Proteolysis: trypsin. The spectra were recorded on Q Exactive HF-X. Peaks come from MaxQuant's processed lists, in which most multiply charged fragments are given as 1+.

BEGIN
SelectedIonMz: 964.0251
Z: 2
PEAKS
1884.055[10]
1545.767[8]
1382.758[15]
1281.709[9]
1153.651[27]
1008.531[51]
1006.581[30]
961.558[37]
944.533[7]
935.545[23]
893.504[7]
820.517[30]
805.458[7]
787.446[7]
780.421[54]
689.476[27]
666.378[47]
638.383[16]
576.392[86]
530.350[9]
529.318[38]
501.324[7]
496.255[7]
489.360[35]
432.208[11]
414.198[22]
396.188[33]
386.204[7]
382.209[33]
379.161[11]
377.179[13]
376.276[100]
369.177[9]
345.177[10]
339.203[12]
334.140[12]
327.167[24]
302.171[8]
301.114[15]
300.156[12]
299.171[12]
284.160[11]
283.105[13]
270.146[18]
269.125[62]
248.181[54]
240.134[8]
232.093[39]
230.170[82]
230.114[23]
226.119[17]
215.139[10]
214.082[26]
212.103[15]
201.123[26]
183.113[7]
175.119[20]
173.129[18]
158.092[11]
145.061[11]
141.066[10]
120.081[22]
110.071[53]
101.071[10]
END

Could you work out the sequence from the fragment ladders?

With m/z 964.0251 and charge 2+, the precursor has a neutral mass of 1926.036 Da.

Here is the y series, read from the C-terminus and starting from water plus a proton (19.018):
y1 376.276: +357.258 = K(+229.16)
y2 489.360: +113.084 = L/I
y3 576.392: +87.032 = S
y4 689.476: +113.084 = L/I
y5 820.517: +131.041 = M
y6 935.545: +115.028 = D
y7 1006.581: +71.036 = A
y8 1153.651: +147.070 = F
y9 1281.709: +128.058 = Q
y10 1382.758: +101.049 = T
Spacing between the final y ion and MH+: 544.28 = residues not identified by this step

Reading the b ions from the N-terminus, with a proton (1.007) as the start:
b2 145.061: +144.054 = a gap that may be G + S (this step gives no order)
b3 232.093: +87.032 = S
b4 345.177: +113.084 = L/I
b5 432.208: +87.031 = S

Given the precursor mass, the b ion at 432.208 and the y ion at 1382.758 break bonds that are 113.08 apart: L/I

Reading, N- to C-terminus: [144.054 Da]SLSLTQFADMLSLK[TMT6plex] (unresolved stretches are given as masses). L is written for L/I.

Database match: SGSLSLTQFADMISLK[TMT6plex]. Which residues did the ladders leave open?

144.054: SG, 144.053 by calculation
Its calculated mass is 1926.034 Da, and the precursor gives 1926.036.

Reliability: 99%
Labelled peaks: 376.276 (y1), 489.360 (y2), 576.392 (y3), 689.476 (y4), 820.517 (y5), 935.545 (y6), 1006.581 (y7), 1153.651 (y8), 1281.709 (y9), 1382.758 (y10), 145.061 (b2), 232.093 (b3), 345.177 (b4), 432.208 (b5), 214.082 (b3-H2O), 327.167 (b4-H2O), 414.198 (b5-H2O), 284.160 (internal SLT-H2O), 302.171 (internal SLT), 334.140 (internal FAD), 377.179 (internal TQF), 101.071 (Q immonium), 120.081 (F immonium), 230.170 (tag ion)